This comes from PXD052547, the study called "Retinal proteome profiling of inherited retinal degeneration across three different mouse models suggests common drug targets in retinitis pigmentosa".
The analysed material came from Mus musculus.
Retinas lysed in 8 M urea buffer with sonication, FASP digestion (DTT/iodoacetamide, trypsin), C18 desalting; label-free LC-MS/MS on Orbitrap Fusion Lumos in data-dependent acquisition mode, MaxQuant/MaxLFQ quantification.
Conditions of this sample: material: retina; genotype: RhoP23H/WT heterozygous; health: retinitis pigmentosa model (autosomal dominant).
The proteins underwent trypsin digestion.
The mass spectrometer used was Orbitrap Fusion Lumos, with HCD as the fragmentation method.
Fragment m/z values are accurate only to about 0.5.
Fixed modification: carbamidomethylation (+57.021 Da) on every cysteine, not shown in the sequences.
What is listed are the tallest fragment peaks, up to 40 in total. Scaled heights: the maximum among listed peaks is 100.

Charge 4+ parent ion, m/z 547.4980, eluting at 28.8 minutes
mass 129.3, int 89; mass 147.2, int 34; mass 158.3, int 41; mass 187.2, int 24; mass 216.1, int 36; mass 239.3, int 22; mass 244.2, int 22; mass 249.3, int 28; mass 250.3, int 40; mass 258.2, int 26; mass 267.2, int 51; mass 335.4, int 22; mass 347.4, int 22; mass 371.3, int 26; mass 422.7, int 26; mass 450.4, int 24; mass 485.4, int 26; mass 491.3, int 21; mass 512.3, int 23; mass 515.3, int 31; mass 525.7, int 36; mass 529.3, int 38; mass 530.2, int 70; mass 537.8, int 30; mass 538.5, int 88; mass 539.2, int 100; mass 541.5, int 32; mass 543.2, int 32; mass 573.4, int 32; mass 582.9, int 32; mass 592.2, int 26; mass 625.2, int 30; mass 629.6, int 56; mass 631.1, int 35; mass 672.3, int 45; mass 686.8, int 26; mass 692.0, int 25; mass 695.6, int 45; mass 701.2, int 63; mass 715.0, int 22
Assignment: NAEKPEEEDATEEDRPAEK, probability 99%
Error: +0.8 ppm; Explained intensity: 29%; Cleavages seen: 10 of 18; From protein: Visual system homeobox 2 (Vsx2, Q61412); Position in protein: 333-351; Taxon: Mus musculus; Neutral mass: 2185.963 Da; Order not fixed by the main ion series: A2-E3, K4-E6, T11-E12, E13-P16, A17-E18
Peaks accounted for: 147.2 -> y1 | 258.2 -> y2-H2O | 335.4 -> b6^2 | 347.4 -> y3 | 422.7 -> y7^2 | 512.3 -> a5 | 537.8 -> y9^2 | 543.2 -> p-H2O^4 | 573.4 -> y10^2 | 625.2 -> y16^3 | 631.1 -> y11^2 | 672.3 -> b12^2 | 692.0 -> y18^3 | 695.6 -> y12^2